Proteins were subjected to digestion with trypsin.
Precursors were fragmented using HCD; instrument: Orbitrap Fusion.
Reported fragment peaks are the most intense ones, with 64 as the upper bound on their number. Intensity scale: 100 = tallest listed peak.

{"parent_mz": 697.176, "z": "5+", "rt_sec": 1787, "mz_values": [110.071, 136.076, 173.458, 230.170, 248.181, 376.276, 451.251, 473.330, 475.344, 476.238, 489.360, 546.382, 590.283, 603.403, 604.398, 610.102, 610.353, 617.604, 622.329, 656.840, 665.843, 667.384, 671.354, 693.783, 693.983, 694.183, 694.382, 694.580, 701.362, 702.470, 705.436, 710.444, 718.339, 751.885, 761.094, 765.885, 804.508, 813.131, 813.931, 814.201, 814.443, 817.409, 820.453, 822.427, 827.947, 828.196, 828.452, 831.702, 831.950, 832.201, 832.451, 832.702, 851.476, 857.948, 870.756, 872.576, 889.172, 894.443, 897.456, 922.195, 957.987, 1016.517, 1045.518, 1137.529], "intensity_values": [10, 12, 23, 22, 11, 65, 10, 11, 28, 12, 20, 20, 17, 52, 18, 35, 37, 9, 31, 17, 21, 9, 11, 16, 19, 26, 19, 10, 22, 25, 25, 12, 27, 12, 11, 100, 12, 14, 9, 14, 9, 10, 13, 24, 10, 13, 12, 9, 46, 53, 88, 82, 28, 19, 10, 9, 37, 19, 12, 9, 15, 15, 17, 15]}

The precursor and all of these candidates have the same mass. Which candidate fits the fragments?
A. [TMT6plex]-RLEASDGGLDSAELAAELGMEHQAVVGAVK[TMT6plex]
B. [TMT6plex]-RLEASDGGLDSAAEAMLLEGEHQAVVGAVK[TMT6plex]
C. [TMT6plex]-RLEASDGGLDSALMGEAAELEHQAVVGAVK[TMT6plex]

A, peptide [TMT6plex]-RLEASDGGLDSAELAAELGMEHQAVVGAVK[TMT6plex].

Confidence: 0.99
Peak identities: y1 +K[TMT6plex] = 376.276, y2 +V = 475.344, y3 +A = 546.382, y4 +G = 603.403, y5 +V = 702.470, y7 +AV = 872.576, y18^3 = 694.382, b6^2 = 451.251, b10^2 = 622.329, b11^2 +S = 665.843, b12^2 +A = 701.362, b13^2 +E = 765.885, b14^2 +L = 822.427, b15^2 +A = 857.948, b17^2 +AE = 957.987, b23^3 = 870.756, b24^3 +A = 894.443, b11-H2O^2 = 656.840, imm. H = 110.071, tag ion = 230.170